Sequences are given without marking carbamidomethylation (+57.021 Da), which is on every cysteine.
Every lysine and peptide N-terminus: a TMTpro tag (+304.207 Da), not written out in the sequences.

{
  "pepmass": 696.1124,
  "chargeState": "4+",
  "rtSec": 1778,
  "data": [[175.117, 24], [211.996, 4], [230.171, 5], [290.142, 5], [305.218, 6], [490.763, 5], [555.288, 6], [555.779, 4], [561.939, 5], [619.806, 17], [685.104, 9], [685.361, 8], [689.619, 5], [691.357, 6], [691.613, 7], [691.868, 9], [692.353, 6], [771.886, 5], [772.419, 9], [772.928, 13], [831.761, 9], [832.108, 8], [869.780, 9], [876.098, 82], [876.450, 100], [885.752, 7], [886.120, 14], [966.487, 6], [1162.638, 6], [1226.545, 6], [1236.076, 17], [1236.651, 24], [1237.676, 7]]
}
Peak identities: 175.12: y1+; 290.14: y2+; 490.76: y5++; 555.29: y6++; 619.81: y7++; 691.61: p-H2O++++; 691.87: p-H2O++++ 13C; 772.42: b9++; 772.93: b9++ 13C; 869.78: b15+++
Sequence: TSTTAEKTDEEEKEDR
Confidence: 90%
Chemical formula: C97[13C]21H196N24[15N]6O45; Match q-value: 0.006; Source protein: ATP-dependent RNA helicase DDX19A (DDX19A, Q9NUU7); Residues: 40-55; Observed mass: 2780.420 Da

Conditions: Species in the dataset: Homo sapiens and Bos taurus. Sample conditions: strain: Expi293; material: cell line tryptic peptides; treatment: Tris quench. Proteolysis was carried out with trypsin. The mass spectrometer used was Orbitrap Ascend, with HCD as the fragmentation method.